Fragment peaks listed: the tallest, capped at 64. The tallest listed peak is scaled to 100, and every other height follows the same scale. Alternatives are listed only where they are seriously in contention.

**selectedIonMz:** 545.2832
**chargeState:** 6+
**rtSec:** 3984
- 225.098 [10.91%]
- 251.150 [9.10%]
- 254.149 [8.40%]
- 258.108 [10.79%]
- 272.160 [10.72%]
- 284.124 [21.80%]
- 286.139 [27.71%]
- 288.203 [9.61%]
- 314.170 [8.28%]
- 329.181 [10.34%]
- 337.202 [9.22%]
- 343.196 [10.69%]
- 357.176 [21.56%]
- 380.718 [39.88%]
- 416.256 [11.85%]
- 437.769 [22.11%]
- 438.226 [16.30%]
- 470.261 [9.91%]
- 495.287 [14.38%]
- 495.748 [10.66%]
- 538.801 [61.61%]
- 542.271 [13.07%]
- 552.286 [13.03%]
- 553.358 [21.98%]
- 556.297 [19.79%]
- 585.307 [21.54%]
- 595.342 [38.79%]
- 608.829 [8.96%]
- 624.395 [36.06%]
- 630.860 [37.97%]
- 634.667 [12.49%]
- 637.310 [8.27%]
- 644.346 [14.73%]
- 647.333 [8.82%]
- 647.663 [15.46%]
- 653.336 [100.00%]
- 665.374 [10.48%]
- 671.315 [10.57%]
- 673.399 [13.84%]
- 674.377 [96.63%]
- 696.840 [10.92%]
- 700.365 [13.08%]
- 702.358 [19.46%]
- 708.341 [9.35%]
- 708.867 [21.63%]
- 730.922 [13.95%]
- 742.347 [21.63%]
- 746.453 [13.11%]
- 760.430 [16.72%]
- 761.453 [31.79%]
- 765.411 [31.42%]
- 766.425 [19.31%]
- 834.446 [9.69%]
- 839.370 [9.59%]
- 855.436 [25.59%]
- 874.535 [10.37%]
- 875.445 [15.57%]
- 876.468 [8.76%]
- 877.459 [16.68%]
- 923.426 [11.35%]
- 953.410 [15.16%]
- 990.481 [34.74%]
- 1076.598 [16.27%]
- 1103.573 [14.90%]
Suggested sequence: VADALTNAVAHVDDMPN(deam)ALSALSDLHAHKLR (70%); else VADALTN(deam)AVAHVDDMPNALSALSDLHAHKLR (15%); else VADALTNAVAHVDDMPNALSALSDLHAHKLR as its M+1 isotope (10%)
Protein's organism: Homo sapiens
Neutral mass: 3265.656 Da
Assignments, assuming the first:
int. LH: 251.15
int. ALS-18: 254.15
int. ADA: 258.11
int. ALS: 272.16
int. PN(deam)A: 284.12
b3: 286.14
y2: 288.20
a4: 329.18
int. ALSA: 343.20
b4: 357.18
y7^2+: 437.77
b5: 470.26
y8^2+: 495.29
y9^2+: 538.80
y4: 553.36
y10^2+: 595.34
y5: 624.40
y11^2+: 630.86
y12-18^2+: 665.37
y12^2+: 674.38
b14^2+: 696.84
y19^3+: 702.36
y13^2+: 730.92
y6: 761.45
y7: 874.54
y9: 1076.60

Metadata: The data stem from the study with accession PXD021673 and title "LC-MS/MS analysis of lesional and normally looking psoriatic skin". organism=Homo sapiens. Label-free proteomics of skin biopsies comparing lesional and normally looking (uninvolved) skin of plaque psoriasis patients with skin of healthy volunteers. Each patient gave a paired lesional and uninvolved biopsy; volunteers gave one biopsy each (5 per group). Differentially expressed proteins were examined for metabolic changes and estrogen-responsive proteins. Experimental condition: material: healthy skin; clinical group: healthy volunteer. Digest: trypsin. MS/MS on Q Exactive, fragmentation by HCD.